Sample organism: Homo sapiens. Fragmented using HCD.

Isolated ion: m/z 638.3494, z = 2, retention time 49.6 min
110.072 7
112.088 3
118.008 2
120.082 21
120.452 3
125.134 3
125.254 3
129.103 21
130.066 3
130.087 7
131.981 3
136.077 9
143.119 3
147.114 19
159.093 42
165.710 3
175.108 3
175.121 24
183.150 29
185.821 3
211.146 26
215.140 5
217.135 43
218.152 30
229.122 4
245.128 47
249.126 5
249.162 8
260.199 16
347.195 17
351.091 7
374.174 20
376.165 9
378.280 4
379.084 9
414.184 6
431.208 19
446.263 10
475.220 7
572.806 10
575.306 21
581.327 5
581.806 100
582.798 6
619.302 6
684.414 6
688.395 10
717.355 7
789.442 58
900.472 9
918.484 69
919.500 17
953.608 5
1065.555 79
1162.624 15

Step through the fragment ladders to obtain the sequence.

Neutral mass 1274.684 Da (precursor m/z 638.3494, 2+).

y series | from C-terminus | start H2O + H+ (19.018):
y1 147.114: +128.096 = K
y2 218.152: +71.038 = A
y3 347.195: +129.043 = E
y4 446.263: +99.068 = V
y5 575.306: +129.043 = E
y6 688.395: +113.089 = L/I
y7 789.442: +101.047 = T
y8 918.484: +129.042 = E
y9 1065.555: +147.071 = F
Between the last y ion and the whole peptide (MH+): 210.14 = a mass that would fit L/I + P

What the steps support is [210.14]FETLEVEAK; they leave the rest open. L stands for leucine or isoleucine, which have the same mass.

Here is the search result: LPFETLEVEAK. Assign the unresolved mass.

- LP: calculated 210.137, observed 210.14
Total: 1274.676 Da calculated, 1274.684 Da from the precursor.

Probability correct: 0.99
Peaks accounted for: y1 (147.114), y2 (218.152), y3 (347.195), y4 (446.263), y5 (575.306), y6 (688.395), y7 (789.442), y8 (918.484), y9 (1065.555), y10^2 (581.806), b2 (211.146), y1-H2O (129.103), y1-NH3 (130.087), y8-H2O (900.472), y10-H2O^2 (572.806), a2 (183.150), internal-TL (215.140), internal-PF-CO (217.135), internal-EV (229.122), internal-PF (245.128), internal-PFE (374.174), internal-PFET (475.220), internal-PFETLE (717.355), imm. F (120.082)